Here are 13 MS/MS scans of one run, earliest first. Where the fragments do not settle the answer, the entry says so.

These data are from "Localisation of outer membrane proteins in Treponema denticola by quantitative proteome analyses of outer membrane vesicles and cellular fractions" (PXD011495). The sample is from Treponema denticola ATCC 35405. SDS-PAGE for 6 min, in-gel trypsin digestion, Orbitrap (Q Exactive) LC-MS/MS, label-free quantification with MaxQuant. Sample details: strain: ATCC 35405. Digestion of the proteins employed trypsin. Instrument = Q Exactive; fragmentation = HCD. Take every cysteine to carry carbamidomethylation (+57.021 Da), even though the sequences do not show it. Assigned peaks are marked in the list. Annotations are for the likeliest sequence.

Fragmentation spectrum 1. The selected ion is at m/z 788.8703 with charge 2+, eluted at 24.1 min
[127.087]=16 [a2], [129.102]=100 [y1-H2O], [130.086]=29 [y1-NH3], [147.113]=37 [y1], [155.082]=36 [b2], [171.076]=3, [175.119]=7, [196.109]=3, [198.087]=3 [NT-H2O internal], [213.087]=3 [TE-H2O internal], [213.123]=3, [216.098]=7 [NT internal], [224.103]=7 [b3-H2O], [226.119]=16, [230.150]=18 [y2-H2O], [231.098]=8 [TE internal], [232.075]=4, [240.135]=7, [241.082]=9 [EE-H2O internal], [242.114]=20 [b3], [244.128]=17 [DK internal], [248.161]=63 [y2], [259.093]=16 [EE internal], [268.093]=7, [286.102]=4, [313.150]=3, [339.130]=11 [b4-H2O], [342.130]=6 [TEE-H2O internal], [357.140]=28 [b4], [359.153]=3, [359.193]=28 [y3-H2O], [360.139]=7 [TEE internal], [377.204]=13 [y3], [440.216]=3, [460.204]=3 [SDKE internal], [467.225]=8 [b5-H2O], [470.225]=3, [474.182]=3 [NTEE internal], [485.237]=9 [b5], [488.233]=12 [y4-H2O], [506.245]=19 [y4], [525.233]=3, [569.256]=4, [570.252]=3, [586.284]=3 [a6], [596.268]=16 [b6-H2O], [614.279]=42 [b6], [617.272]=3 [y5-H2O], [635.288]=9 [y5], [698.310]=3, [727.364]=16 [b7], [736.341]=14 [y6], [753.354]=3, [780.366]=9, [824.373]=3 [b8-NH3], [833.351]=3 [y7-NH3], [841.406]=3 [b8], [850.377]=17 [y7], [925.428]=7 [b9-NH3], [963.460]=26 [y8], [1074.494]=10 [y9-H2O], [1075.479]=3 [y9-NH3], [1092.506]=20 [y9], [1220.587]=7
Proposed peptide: [+26.0157]-AGSDKELNTEEETK - highly likely
Cleavages seen: 12 of 13; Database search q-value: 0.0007

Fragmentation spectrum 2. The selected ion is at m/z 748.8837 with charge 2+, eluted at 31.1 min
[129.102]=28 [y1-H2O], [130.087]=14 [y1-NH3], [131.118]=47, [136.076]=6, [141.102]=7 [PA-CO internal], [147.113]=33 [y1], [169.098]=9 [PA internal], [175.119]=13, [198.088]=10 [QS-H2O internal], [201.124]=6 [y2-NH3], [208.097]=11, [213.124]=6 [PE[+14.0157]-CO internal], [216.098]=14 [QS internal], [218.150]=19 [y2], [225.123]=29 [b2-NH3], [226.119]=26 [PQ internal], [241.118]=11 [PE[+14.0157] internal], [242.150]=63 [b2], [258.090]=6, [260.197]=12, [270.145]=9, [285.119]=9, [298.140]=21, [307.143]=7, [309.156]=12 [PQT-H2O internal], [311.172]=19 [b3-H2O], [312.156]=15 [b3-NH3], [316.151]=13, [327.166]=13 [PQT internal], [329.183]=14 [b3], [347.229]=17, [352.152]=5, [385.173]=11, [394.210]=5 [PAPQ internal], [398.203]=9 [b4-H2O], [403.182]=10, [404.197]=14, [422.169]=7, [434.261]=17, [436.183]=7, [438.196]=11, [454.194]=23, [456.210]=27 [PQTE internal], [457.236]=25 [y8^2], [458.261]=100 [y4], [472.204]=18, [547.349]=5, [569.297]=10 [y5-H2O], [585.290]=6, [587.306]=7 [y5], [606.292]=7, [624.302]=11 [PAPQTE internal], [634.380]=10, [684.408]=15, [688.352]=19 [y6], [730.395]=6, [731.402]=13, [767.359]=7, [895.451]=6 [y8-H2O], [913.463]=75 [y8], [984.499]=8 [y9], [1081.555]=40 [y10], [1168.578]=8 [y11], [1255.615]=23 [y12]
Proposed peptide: IQSSPAPQTEPE[+14.0157]AK - highly likely
Cleavages seen: 10 of 13; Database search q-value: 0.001

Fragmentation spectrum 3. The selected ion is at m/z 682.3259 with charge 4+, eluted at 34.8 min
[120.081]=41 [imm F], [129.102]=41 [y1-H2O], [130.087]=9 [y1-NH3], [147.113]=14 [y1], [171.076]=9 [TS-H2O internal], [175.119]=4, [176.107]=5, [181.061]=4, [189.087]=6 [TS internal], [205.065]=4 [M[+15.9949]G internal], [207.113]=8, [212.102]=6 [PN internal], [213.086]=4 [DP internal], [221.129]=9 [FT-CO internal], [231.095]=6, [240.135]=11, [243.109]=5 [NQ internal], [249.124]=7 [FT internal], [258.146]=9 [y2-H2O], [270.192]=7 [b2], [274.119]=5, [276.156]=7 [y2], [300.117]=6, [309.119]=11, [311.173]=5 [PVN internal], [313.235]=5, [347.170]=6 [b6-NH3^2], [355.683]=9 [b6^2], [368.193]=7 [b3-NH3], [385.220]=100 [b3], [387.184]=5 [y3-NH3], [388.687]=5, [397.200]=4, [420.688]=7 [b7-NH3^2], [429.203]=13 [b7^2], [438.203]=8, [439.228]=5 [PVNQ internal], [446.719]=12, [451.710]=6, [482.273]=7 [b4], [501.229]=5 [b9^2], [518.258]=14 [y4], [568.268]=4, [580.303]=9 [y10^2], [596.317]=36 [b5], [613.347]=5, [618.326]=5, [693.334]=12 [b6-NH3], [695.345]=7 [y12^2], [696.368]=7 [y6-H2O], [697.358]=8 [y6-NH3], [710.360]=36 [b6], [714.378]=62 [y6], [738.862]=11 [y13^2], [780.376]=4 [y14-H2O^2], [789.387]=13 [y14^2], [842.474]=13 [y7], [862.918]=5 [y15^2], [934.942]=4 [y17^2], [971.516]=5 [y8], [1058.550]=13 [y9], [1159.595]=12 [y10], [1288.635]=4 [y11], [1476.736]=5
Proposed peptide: RIDPNNM[+15.9949]GSFTSTETSEKPVNQEK at M+1 - almost certain
Cleavages seen: 19 of 23; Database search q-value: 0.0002

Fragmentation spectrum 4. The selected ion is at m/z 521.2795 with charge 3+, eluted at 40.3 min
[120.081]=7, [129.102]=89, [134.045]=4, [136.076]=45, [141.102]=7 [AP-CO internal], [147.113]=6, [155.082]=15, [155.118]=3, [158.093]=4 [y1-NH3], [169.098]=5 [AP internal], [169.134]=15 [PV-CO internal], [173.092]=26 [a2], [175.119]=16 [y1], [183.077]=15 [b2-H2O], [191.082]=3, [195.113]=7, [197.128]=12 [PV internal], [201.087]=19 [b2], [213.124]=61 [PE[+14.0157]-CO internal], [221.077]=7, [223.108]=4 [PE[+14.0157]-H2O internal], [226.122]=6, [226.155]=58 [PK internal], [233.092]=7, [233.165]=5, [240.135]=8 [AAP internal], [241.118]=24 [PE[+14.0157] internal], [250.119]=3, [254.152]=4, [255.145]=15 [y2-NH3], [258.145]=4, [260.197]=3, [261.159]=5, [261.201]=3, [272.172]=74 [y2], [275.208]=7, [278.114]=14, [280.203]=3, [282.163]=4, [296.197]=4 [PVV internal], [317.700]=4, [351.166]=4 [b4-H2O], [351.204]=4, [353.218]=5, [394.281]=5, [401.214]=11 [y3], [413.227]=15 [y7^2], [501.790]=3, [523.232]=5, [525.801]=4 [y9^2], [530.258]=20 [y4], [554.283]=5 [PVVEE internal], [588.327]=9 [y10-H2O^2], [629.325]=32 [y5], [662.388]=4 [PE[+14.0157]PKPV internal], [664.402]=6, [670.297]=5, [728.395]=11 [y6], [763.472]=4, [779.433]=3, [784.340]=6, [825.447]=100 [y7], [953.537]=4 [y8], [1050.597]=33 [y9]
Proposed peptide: EAAPE[+14.0157]PKPVVEEPR - highly likely
Cleavages seen: 10 of 13; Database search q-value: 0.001

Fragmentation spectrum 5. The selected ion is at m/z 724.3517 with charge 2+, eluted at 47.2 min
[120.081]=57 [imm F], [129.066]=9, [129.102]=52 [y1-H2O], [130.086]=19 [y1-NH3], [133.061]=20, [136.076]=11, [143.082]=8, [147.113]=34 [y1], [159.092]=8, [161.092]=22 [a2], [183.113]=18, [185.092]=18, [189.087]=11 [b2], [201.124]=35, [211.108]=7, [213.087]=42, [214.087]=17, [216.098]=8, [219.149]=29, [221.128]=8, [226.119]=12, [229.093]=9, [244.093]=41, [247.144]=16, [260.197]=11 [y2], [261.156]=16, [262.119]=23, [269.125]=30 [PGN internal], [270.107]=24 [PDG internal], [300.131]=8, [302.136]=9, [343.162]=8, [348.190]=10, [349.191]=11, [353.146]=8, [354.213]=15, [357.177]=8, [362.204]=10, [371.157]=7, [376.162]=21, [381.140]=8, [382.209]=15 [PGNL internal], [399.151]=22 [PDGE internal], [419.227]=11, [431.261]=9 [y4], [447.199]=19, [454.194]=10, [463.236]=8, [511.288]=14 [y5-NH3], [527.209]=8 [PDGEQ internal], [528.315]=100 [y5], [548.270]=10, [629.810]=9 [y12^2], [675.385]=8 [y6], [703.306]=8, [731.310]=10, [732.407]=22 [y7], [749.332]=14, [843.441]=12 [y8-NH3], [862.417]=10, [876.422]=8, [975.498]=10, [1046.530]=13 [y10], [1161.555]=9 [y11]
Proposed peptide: TSPDGEQGFPGNLK at M+1 - almost certain
Cleavages seen: 9 of 13; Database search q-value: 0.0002

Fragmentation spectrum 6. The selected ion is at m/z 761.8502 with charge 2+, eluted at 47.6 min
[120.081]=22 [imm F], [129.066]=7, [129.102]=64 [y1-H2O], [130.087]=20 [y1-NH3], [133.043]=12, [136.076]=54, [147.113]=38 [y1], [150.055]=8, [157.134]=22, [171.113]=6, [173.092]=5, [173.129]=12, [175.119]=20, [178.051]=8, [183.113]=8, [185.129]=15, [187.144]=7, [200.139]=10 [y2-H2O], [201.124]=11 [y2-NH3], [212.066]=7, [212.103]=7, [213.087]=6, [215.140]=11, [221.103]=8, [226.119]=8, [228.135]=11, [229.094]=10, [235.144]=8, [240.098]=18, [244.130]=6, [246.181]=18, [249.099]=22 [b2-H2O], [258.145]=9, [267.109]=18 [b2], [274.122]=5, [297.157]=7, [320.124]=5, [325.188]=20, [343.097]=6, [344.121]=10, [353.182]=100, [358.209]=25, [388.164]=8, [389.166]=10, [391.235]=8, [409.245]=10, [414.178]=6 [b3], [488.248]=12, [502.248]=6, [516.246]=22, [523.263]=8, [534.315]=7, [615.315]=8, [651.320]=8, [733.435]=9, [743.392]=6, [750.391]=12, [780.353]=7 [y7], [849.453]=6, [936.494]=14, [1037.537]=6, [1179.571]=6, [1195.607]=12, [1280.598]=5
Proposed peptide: EHFTNIGFDENAK at M+1 - about even; EHFTN[+0.9840]IGFDENAK - less likely
Deamidation and a 13C precursor both add about 1 Da.

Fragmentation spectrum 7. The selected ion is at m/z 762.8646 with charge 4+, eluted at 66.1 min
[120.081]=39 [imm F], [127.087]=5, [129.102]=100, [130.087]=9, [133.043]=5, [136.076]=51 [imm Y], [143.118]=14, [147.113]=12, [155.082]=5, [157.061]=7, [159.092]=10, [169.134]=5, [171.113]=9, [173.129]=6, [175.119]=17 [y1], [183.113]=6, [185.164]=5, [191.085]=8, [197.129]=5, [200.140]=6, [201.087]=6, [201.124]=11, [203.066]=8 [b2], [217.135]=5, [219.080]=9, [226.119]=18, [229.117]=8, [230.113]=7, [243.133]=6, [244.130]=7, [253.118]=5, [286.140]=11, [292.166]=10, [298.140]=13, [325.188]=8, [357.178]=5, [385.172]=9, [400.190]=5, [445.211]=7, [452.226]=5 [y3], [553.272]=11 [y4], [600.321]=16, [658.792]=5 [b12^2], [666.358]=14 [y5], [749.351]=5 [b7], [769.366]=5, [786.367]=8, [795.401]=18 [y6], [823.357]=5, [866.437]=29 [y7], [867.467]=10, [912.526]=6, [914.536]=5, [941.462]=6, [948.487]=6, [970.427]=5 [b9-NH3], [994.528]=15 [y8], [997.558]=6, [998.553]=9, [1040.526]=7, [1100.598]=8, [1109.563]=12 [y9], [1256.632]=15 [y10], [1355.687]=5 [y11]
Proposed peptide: SDYKPSAHTEAEFTQVFDKAELTYNR at M+1 - highly likely; SDYKPSAHTEAEFTQ[+0.9840]VFDKAELTYNR - less likely
Deamidation and a 13C precursor both add about 1 Da.
Cleavages seen: 13 of 25; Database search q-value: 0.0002

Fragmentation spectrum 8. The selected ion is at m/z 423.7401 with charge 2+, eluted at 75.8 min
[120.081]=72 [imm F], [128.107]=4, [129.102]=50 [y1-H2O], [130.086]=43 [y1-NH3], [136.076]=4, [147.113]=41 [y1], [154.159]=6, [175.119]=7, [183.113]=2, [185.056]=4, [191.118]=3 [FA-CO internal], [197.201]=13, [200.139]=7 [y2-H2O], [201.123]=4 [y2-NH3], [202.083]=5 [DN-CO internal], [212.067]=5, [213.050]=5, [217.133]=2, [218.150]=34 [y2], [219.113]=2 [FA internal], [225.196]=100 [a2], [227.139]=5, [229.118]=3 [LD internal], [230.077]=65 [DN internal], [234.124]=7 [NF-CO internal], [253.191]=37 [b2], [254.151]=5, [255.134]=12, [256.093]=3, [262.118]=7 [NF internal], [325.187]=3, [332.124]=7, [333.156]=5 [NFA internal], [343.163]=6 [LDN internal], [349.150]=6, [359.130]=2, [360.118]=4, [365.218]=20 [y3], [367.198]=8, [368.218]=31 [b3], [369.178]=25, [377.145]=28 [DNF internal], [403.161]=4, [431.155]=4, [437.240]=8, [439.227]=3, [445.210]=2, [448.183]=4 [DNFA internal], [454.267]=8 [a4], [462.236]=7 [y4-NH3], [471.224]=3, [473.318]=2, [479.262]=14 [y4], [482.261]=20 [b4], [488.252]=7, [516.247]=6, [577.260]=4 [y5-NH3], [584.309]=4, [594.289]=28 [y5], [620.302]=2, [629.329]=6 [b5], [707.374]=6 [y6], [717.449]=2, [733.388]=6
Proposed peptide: [+26.0157]-ILDNFAK - highly likely
Cleavages seen: 6 of 6; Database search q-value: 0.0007

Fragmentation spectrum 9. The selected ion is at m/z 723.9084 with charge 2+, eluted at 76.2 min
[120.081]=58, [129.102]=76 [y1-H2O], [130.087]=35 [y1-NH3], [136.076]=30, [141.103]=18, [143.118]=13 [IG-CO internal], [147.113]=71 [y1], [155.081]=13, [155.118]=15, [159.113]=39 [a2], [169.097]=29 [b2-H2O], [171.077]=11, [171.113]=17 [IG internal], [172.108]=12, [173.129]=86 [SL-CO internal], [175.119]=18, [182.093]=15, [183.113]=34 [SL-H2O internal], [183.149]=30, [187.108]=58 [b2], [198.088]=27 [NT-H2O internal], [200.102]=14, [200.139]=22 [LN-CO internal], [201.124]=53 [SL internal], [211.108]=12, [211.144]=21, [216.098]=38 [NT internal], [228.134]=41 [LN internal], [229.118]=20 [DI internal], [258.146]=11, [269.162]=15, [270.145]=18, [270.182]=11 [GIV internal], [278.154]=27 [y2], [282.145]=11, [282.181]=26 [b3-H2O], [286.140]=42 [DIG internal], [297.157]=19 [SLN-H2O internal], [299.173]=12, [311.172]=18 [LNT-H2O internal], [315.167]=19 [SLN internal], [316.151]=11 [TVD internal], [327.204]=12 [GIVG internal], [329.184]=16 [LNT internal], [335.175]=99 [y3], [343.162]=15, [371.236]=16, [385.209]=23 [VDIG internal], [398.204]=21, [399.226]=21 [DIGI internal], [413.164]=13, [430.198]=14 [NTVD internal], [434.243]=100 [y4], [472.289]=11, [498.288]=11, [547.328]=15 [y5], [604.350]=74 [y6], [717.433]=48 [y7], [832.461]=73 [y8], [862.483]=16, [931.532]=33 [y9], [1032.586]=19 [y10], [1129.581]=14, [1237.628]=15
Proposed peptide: VSLNTVDIGIVGMK at M+1 - almost certain
Cleavages seen: 11 of 13; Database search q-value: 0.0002

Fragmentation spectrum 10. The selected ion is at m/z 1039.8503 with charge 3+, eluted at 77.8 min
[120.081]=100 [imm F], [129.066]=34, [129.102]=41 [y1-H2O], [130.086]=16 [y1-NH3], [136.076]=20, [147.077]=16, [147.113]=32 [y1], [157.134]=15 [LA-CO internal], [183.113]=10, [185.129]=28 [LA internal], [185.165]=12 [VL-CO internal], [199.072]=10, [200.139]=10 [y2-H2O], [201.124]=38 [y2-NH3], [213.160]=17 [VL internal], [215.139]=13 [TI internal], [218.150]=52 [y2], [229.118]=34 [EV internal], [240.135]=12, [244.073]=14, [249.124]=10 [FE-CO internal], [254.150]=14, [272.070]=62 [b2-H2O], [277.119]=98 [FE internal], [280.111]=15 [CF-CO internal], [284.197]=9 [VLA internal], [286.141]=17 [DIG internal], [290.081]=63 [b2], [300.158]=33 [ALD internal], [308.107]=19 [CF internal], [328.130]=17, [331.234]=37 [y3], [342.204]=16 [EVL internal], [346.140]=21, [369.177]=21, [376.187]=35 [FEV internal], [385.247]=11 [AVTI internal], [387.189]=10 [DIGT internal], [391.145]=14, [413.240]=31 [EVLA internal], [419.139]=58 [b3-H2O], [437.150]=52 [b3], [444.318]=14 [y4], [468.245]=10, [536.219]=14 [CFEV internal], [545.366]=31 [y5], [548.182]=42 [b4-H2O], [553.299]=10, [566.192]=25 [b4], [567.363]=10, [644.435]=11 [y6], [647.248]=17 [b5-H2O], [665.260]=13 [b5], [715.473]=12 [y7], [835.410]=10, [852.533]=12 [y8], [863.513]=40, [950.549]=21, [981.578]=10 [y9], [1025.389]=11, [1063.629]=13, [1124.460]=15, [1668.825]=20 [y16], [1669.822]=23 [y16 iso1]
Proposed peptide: ECFEVLALDIGTVGGEQNSDEHAVTIIAK at M+2 - highly likely
Cleavages seen: 14 of 28; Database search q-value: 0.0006

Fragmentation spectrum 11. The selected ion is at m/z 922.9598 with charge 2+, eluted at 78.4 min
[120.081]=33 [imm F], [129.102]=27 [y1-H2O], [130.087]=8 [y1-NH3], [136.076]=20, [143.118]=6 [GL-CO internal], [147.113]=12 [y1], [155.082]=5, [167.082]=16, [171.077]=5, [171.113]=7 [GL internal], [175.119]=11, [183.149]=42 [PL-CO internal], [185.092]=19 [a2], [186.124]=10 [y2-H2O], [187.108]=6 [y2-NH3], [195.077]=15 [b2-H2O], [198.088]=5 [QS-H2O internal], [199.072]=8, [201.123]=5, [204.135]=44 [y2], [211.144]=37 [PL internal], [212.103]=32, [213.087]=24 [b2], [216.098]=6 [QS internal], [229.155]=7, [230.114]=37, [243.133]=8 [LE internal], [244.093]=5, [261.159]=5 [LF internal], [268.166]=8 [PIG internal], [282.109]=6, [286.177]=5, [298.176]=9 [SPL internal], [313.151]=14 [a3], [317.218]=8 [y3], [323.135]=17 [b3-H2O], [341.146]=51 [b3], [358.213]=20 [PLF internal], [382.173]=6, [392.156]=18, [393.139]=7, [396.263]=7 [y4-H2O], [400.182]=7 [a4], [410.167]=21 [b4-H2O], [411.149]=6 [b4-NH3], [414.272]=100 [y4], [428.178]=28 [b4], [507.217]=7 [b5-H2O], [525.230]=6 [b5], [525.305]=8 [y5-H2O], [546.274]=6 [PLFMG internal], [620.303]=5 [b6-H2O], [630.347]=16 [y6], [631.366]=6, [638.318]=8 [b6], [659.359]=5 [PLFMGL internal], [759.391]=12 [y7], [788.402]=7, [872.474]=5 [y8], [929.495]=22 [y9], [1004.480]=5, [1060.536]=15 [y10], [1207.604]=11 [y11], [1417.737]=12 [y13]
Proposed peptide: [+26.0157]-EGQSPLFMGLESEPIGK - highly likely
Cleavages seen: 14 of 16; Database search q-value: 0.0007

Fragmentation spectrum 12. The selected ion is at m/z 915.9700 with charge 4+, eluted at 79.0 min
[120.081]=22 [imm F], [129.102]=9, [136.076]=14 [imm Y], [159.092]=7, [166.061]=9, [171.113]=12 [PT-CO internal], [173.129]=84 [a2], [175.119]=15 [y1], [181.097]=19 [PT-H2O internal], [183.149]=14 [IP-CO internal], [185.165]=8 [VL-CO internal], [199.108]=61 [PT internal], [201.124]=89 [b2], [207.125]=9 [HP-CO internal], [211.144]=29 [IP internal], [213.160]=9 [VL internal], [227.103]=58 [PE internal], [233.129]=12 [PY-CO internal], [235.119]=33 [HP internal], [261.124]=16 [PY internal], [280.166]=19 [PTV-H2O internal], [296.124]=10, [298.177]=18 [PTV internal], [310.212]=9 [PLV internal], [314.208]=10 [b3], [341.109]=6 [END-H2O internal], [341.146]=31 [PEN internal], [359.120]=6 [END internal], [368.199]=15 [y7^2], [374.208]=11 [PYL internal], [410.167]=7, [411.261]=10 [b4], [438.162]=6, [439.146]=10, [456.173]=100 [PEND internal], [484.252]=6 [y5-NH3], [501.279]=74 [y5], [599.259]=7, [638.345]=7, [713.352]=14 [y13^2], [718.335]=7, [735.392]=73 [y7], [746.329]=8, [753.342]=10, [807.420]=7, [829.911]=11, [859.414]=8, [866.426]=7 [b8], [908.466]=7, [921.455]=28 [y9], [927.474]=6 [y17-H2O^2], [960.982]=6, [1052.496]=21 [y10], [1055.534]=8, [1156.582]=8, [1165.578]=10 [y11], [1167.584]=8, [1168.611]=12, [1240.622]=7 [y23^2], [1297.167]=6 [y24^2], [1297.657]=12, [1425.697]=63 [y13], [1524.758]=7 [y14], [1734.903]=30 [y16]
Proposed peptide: SLIPENDPTVLFTTAGMHPLVPYLMGEPHPAGTR at M+2 - highly likely
Cleavages seen: 15 of 33; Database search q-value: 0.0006

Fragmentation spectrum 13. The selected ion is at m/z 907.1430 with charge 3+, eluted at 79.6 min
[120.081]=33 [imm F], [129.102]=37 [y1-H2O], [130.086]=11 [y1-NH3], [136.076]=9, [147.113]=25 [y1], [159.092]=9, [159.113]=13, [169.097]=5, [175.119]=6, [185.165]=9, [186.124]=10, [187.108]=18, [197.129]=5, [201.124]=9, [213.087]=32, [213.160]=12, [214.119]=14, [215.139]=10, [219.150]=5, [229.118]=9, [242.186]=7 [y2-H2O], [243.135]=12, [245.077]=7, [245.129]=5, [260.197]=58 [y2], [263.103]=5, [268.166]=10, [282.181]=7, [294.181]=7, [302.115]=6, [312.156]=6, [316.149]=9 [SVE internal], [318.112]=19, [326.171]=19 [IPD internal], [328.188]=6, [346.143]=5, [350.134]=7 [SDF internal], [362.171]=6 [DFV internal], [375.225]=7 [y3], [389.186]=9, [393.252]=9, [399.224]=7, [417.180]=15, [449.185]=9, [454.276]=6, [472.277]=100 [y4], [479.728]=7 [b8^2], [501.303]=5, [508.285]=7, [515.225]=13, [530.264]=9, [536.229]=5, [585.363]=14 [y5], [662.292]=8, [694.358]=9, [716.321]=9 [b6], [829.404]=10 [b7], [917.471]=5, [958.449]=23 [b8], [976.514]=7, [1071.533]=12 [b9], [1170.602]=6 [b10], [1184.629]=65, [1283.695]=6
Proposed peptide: NKENTEIEIVSVELSSDFVIPDLK at M+1 - highly likely
Cleavages seen: 10 of 23; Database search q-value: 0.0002